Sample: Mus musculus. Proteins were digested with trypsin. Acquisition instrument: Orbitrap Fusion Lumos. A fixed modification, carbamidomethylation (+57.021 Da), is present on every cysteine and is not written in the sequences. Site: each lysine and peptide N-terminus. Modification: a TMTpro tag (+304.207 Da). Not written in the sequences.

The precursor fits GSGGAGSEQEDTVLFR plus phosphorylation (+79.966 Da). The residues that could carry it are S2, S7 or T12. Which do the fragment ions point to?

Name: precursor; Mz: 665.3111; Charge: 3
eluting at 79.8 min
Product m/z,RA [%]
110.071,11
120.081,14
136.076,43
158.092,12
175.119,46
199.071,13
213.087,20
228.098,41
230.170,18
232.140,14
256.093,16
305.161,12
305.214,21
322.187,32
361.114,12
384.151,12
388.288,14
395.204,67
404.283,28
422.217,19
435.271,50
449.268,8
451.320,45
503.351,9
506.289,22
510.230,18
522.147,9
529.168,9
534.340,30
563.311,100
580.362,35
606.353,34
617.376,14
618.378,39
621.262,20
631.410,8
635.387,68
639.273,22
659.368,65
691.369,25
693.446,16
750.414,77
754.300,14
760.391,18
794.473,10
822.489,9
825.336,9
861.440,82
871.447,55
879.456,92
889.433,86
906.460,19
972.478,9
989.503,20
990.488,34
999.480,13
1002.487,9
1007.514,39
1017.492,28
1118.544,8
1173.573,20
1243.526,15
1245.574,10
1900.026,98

Looking at b3 at 506.289, b4 at 563.311 and b6 at 691.369, the match is with S7, not with S2. It is S7, and not T12, that fits y5 at 635.387, y6 at 750.414 and y7 at 879.456. The residue carrying it is S7: GSGGAGS(ph)EQEDTVLFR.

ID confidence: 99%
Fragment assignments: b4 = 563.31, y7 = 879.46, b8-H3PO4 = 889.43, y7-H2O = 861.44, y6 = 750.41, y5 = 635.39, y3 = 435.27, y1 = 175.12, y8 = 1007.51, y8-NH3 = 990.49, y2 = 322.19, y4 = 534.34, b9-H3PO4 = 1017.49, b6 = 691.37, b3 = 506.29, tag ion = 305.21, y8-H2O = 989.50, b7-H3PO4 = 760.39, imm(F) = 120.08, y5-H2O = 617.38, y2-NH3 = 305.16, y1-NH3 = 158.09, y9-H2O = 1118.54, b2 = 449.27